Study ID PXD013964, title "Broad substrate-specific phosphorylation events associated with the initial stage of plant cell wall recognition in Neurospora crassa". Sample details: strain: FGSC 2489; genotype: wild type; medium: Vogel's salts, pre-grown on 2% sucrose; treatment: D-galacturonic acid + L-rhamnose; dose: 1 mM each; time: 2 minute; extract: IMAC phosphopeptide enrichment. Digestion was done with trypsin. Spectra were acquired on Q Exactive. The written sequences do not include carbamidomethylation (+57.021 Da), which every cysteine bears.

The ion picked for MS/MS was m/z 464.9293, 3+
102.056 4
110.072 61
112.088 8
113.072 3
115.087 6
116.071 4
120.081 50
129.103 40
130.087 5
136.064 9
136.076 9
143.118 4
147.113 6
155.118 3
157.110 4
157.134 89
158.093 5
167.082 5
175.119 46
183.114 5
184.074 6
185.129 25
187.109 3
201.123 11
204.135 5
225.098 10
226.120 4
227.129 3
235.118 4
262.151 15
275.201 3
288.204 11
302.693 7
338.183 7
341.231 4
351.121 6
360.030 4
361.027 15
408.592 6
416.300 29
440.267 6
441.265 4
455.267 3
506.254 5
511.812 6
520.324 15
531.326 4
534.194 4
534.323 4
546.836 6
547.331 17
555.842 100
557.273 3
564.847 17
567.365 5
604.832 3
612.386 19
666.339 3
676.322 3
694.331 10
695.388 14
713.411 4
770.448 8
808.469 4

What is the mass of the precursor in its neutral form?
That works out to 1391.766 Da: (m/z − 1.00728) × 3.

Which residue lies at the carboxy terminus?
It is arginine (R).

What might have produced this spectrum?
{"ALALRGS(ph)LDKIR": 0.99}

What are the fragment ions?
112.09 = imm(R-17), 157.11 = y1-18, 157.13 = a2, 158.09 = y1-17, 175.12 = y1, 185.13 = b2, 288.20 = y2, 341.23 = internal ALR, 416.30 = y3, 520.32 = y9-98^2+, 531.33 = y4, 555.84 = y10-98^2+, 604.83 = y10^2+, 612.39 = y11-98^2+, 770.45 = y7-98

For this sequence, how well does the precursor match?
Calc. m/z 464.9289, error +0.8 ppm.

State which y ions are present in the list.
y1, y2, y3, y4 and y10.

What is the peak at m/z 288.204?
The peak at m/z 288.204 is y2: the last 2 residues (IR), charge 1+.